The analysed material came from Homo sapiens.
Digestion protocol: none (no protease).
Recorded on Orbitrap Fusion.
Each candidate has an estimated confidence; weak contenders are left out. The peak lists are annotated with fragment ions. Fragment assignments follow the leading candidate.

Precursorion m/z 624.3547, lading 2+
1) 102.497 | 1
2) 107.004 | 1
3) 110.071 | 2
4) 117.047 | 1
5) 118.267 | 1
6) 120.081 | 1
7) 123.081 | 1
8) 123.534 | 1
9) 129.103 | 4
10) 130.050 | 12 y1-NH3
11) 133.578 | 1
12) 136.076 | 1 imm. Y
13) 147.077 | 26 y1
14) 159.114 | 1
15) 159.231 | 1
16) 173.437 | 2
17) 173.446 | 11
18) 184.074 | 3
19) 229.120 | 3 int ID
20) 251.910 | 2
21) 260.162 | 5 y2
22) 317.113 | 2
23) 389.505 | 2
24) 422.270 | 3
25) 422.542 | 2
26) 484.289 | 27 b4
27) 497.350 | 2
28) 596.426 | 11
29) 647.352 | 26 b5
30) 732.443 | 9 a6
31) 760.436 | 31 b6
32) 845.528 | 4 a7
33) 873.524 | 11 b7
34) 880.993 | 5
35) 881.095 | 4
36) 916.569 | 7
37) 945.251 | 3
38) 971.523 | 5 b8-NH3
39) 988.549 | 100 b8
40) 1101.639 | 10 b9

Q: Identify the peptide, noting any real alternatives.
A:
1) RVIDYILDLQ (prob. 99%)

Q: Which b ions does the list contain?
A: b4, b5, b6, b7, b8 and b9.

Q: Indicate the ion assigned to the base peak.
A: For m/z 988.549, the assignment is b8: the first 8 residues (RVIDYILD), charge 1+.